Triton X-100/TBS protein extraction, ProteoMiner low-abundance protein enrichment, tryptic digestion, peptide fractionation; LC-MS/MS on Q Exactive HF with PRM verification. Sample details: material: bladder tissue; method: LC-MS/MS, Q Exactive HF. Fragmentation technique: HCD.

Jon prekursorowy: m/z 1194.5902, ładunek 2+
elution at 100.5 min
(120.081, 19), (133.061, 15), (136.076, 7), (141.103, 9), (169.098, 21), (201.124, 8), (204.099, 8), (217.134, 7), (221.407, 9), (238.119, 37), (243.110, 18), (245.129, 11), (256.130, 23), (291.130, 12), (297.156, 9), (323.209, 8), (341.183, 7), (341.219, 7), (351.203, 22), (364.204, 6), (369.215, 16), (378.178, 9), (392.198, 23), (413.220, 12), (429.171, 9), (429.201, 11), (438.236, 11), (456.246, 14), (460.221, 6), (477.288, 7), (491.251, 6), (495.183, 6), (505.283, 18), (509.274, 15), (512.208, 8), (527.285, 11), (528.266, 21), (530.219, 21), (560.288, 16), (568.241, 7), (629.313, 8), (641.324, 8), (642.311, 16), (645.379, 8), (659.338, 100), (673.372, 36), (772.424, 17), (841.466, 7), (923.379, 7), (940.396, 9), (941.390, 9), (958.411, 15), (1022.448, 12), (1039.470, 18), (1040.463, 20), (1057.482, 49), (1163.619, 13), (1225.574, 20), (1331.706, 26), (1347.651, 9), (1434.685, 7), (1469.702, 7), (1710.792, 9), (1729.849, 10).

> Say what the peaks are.
y1 +N (133.061) | y2 +A (204.099) | y3 +S (291.130) | y5 +SL (491.251) | y7 +PA (659.338) | y8 +L (772.424) | y11 +PFF (1163.619) | y13 +PA (1331.706) | b2 +NQ (243.110) | b4 +GE (429.171) | b5 +T (530.219) | b9 (958.411) | b10 +V (1057.482) | b12 +PA (1225.574) | b14 +PF (1469.702) | b16 +FL (1729.849) | y7-18 (641.324) | y7-17 (642.311) | b5-18 (512.208) | b9-18 (940.396) | b9-17 (941.390) | b10-18 (1039.470) | b10-17 (1040.463) | int PA-28 (141.103) | int PA (169.098) | int SL (201.124) | int PF-28 (217.134) | int PAS-18 (238.119) | int PF (245.129) | int PAS (256.130) | int LPAS (369.215) | int PFF (392.198) | int PAPF (413.220) | int ETPT (429.201) | int PASLS (456.246) | int PFFL (505.283) | int PASLSA (527.285) | int PTTEV (528.266) | int PAPFF (560.288) | int PAPFFL (673.372) | imm(F) (120.081)

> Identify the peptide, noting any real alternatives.
NQGETPTTEVPAPFFLPASLSAN - 0.99

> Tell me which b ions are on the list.
b2, b4, b5, b9, b10, b12, b14 and b16.

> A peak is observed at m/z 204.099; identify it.
The signal at m/z 204.099 is annotated y2: the last 2 residues (AN), charge 1+.

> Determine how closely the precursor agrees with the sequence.
The theoretical m/z is 1194.5895, which gives an error of +0.6 ppm.

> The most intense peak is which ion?
The identity of the m/z 659.338 peak is y7: the last 7 residues (PASLSAN), charge 1+.